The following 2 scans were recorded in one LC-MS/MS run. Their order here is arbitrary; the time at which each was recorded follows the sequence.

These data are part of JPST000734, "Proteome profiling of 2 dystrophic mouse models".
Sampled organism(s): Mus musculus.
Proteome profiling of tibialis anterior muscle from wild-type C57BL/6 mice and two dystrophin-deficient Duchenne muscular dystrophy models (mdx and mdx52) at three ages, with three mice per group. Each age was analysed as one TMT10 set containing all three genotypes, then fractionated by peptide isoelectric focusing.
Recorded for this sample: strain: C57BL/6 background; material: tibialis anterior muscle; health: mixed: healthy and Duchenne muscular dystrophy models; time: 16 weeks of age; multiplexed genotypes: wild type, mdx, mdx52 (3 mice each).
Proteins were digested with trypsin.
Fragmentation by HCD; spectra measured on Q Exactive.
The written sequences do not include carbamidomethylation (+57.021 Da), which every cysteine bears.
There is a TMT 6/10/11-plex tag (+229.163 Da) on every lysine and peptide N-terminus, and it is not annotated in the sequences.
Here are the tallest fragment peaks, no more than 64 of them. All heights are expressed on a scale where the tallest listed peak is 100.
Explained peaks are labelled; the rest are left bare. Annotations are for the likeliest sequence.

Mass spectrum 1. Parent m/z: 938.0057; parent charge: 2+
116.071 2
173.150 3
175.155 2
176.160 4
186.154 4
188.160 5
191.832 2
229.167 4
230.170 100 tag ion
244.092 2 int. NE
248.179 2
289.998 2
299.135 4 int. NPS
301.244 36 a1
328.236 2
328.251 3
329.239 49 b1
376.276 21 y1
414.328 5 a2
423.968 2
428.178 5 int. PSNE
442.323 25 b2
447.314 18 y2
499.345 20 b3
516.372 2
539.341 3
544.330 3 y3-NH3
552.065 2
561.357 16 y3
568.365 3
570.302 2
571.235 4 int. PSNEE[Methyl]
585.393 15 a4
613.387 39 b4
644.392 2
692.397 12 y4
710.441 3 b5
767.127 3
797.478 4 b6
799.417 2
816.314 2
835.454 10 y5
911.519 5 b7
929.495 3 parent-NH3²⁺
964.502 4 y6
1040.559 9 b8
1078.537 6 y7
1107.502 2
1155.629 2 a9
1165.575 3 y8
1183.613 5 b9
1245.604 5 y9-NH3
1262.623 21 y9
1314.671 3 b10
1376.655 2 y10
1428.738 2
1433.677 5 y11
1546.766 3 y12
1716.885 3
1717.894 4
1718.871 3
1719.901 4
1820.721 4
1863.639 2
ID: VLGNPSNEE[Methyl]MNAK
Reliability: good
Recorded at 134.7 min

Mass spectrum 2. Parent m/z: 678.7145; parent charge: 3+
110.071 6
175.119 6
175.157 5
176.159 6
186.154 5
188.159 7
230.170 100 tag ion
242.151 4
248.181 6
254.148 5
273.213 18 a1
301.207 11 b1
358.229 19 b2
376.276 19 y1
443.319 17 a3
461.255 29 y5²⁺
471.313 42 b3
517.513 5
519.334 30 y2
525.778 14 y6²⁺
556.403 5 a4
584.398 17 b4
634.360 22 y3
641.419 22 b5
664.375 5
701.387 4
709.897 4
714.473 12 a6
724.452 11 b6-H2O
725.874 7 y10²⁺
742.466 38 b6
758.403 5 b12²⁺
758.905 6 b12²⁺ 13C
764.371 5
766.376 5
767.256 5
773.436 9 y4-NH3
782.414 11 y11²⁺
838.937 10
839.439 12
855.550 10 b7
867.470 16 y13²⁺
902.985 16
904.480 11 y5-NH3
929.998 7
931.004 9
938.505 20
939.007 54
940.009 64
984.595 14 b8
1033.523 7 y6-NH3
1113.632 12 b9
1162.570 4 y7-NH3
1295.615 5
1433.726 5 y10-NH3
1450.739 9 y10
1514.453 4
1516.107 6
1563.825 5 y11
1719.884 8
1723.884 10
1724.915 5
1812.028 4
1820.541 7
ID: AGLLGTLEEMRDE[Methyl]K
Reliability: good
Recorded at 195.7 min